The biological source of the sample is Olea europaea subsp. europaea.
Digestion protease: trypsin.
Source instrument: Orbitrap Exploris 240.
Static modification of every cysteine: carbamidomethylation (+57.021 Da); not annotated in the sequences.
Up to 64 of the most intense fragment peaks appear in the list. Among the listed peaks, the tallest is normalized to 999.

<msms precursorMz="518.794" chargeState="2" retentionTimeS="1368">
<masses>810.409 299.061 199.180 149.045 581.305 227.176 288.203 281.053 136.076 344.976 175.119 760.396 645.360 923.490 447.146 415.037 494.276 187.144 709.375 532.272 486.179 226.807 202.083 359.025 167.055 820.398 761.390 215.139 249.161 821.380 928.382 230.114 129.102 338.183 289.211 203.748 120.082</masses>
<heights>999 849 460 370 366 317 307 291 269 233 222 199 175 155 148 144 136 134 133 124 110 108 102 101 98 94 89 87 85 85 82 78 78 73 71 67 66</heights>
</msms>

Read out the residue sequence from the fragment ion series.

Since the precursor at m/z 518.794 has charge 2+, its neutral mass is 1035.573 Da.

The y series is read from the C-terminus and starts from water plus a proton (19.018):
y1 175.119: +156.101 = R
y2 338.183: +163.064 = Y
y? 494.276: +156.093 = a gap, perhaps R, or G + V
y? 581.305: +87.029 = S
y? 709.375: +128.070 = Q
y? 810.409: +101.034 = T
y? 923.490: +113.081 = L/I
The gap from the last y ion to the whole peptide (MH+) is 113.09, which corresponds to L/I

These singly charged ions give only part of the sequence: LLTQS{156.093}YR. L stands for leucine or isoleucine, which have the same mass.

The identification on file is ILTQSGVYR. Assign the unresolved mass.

GV accounts for the 156.093 gap (calc. 156.090).
Total: 1035.571 Da calculated, 1035.573 Da from the precursor.

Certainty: 99%
Peak annotations: y1 at 175.119, y2 at 338.183, y4 at 494.276, y5 at 581.305, y6 at 709.375, y7 at 810.409, y8 at 923.490, b2 at 227.176, a2 at 199.180, int(LT-CO) at 187.144, int(LT) at 215.139, int(TQ) at 230.114, Y immonium at 136.076